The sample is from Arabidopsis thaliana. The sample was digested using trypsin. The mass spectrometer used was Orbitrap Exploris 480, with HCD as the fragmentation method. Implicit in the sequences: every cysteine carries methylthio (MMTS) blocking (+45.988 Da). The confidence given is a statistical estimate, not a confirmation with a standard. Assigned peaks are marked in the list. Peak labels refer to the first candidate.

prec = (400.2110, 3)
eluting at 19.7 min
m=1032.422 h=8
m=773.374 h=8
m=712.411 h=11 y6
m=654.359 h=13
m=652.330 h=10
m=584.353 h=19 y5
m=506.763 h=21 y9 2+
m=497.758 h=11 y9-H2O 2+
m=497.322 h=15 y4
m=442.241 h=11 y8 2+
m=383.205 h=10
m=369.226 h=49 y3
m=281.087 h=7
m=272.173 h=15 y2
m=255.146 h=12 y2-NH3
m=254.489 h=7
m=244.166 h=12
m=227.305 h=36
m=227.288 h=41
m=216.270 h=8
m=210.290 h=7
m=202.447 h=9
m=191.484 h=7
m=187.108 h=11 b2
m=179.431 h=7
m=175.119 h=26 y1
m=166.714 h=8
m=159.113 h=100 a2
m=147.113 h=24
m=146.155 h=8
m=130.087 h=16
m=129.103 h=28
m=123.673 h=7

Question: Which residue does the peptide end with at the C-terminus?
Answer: Arginine, written R.

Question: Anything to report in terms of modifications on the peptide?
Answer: Nope.

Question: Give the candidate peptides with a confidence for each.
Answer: SVEGNQSKPPR
Reliability: confident, 99%

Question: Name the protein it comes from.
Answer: Kinesin-like protein KIN-13B (KIN13B, Q940Y8), residues 378 to 388 (not unique: other genes encoding it, 1).

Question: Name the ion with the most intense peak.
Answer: You are looking at a2 at m/z 159.113, which corresponds to the first 2 residues (SV), charge 1+, minus CO.